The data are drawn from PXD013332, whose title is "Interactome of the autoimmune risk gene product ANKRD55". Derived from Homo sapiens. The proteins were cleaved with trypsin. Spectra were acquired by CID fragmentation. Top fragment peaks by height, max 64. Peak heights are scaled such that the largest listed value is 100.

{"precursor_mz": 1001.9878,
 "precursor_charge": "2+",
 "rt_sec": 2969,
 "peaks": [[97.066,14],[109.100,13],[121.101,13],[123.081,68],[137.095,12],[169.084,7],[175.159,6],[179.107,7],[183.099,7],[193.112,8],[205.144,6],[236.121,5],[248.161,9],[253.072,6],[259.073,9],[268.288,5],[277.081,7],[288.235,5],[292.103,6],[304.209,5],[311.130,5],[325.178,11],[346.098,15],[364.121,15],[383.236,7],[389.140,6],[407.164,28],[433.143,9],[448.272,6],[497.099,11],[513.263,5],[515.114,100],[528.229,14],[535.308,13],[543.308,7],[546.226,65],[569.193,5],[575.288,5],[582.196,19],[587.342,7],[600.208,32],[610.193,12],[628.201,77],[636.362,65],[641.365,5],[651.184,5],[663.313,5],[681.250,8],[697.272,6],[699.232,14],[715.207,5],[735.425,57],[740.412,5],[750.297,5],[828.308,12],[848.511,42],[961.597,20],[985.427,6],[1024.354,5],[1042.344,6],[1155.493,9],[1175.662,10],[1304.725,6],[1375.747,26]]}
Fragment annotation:
- 248.161: y2
- 259.073: b2-H2O
- 277.081: b2
- 364.121: b3
- 448.272: y4
- 497.099: b4-H2O
- 515.114: b4
- 535.308: y5
- 610.193: b5-H2O
- 628.201: b5
- 636.362: y6
- 699.232: b6
- 735.425: y7
- 848.511: y8
- 961.597: y9
- 1024.354: b9-H2O
- 1304.725: y12
- 1375.747: y13
Assignment: EM(ox)SC(triox)IAEDVIIVTSSLTK
Confidence: very likely, 90%
PTMs: oxidation on M2 and trioxidation on C4; Molecular formula: C82H143N19O34S2; Calculated monoisotopic mass: 2001.9486 Da; Precursor mass error: +6.2 ppm; Cleavages seen: 12 of 17; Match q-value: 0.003; From protein: Coatomer subunit gamma-1 (COPG1, Q9Y678); Measured neutral mass: 2001.961 Da